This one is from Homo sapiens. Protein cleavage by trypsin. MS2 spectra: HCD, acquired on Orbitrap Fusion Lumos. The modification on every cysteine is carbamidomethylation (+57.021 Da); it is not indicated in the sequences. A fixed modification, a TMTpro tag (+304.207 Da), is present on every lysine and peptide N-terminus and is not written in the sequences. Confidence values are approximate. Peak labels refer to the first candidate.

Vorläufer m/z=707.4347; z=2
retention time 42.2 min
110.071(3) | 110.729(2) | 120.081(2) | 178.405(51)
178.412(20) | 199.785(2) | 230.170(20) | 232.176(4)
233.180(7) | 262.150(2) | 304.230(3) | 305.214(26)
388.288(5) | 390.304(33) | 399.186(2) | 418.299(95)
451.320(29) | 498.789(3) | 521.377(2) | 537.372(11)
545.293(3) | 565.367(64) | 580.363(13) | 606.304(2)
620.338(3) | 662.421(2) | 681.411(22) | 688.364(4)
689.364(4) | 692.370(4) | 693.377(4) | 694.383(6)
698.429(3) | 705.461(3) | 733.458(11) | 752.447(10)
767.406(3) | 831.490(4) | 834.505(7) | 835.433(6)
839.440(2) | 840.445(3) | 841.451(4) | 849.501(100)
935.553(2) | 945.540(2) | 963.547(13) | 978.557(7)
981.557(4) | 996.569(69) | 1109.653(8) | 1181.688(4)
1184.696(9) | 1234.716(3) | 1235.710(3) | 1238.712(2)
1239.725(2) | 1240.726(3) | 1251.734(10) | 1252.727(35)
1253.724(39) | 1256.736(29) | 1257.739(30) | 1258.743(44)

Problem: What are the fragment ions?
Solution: 451.320 (y1), 580.363 (y2), 681.411 (y3), 752.447 (y4), 849.501 (y5), 996.569 (y6), 498.789 (y6^2), 418.299 (b1), 565.367 (b2), 662.421 (b3), 733.458 (b4), 834.505 (b5), 963.547 (b6), 831.490 (y5-H2O), 978.557 (y6-H2O), 945.540 (b6-H2O), 390.304 (a1), 537.372 (a2), 705.461 (a4), 935.553 (a6), 698.429 (parent-H2O^2), 399.186 (PATE internal), 120.081 (imm. F), 305.214 (whole tag)

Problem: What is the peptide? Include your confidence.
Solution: IFPATEK (prob. 99%)

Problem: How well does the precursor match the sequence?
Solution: Theoretical m/z = 707.4335, thus error = +1.7 ppm.

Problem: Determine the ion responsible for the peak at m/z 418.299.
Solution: Identity of m/z 418.299: b1 - the first residue (I), charge 1+.

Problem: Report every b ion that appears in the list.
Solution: b1, b2, b3, b4, b5 and b6.

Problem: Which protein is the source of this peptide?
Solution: Calcium-binding and coiled-coil domain-containing protein 2 (CALCOCO2, Q13137), residues 428 to 434.